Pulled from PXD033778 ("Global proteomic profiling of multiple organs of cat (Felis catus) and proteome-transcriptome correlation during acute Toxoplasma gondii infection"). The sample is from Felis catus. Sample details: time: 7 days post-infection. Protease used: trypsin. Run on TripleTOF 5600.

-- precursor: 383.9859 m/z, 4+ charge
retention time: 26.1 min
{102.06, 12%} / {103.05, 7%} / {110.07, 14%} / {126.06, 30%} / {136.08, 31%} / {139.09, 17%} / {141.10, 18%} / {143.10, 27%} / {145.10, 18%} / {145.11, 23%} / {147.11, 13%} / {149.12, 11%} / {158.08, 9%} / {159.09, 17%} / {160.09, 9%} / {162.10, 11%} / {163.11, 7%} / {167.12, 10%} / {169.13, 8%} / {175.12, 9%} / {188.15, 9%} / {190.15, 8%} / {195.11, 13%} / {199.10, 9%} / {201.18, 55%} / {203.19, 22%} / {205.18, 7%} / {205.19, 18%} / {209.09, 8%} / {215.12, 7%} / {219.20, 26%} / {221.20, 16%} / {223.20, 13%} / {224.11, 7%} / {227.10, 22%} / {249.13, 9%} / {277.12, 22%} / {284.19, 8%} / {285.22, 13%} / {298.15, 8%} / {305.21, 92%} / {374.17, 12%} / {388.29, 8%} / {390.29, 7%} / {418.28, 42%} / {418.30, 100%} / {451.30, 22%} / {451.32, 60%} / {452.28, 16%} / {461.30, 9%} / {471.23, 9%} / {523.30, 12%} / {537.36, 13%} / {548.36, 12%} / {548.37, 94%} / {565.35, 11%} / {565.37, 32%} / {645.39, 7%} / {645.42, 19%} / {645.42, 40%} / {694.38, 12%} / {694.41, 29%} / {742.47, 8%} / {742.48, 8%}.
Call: [+304.2054]-IFEPPPPK[+304.2054] (99%)
Calculated monoisotopic mass: 1531.9224 Da
Explained intensity: 39%
Backbone bonds with an ion: 7 of 7
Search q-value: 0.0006
Organism: Felis catus
Assignments:
{102.06, 12%} <immonium E> / {103.05, 7%} <n/a> / {110.07, 14%} <n/a> / {126.06, 30%} <n/a> / {136.08, 31%} <n/a> / {139.09, 17%} <n/a> / {141.10, 18%} <n/a> / {143.10, 27%} <n/a> / {145.10, 18%} <n/a> / {145.11, 23%} <n/a> / {147.11, 13%} <n/a> / {149.12, 11%} <n/a> / {158.08, 9%} <n/a> / {159.09, 17%} <n/a> / {160.09, 9%} <n/a> / {162.10, 11%} <n/a> / {163.11, 7%} <n/a> / {167.12, 10%} <n/a> / {169.13, 8%} <n/a> / {175.12, 9%} <n/a> / {188.15, 9%} <n/a> / {190.15, 8%} <n/a> / {195.11, 13%} <n/a> / {199.10, 9%} <n/a> / {201.18, 55%} <n/a> / {203.19, 22%} <n/a> / {205.18, 7%} <n/a> / {205.19, 18%} <n/a> / {209.09, 8%} <n/a> / {215.12, 7%} <n/a> / {219.20, 26%} <n/a> / {221.20, 16%} <n/a> / {223.20, 13%} <n/a> / {224.11, 7%} <n/a> / {227.10, 22%} <n/a> / {249.13, 9%} <n/a> / {277.12, 22%} <n/a> / {284.19, 8%} <n/a> / {285.22, 13%} <n/a> / {298.15, 8%} <n/a> / {305.21, 92%} <tag ion> / {374.17, 12%} <internal-FEP> / {388.29, 8%} <n/a> / {390.29, 7%} <n/a> / {418.28, 42%} <n/a> / {418.30, 100%} <b1> / {451.30, 22%} <n/a> / {451.32, 60%} <y1> / {452.28, 16%} <n/a> / {461.30, 9%} <n/a> / {471.23, 9%} <internal-FEPP> / {523.30, 12%} <n/a> / {537.36, 13%} <a2> / {548.36, 12%} <n/a> / {548.37, 94%} <y2> / {565.35, 11%} <n/a> / {565.37, 32%} <b2> / {645.39, 7%} <n/a> / {645.42, 19%} <n/a> / {645.42, 40%} <y3> / {694.38, 12%} <n/a> / {694.41, 29%} <b3> / {742.47, 8%} <n/a> / {742.48, 8%} <y4>.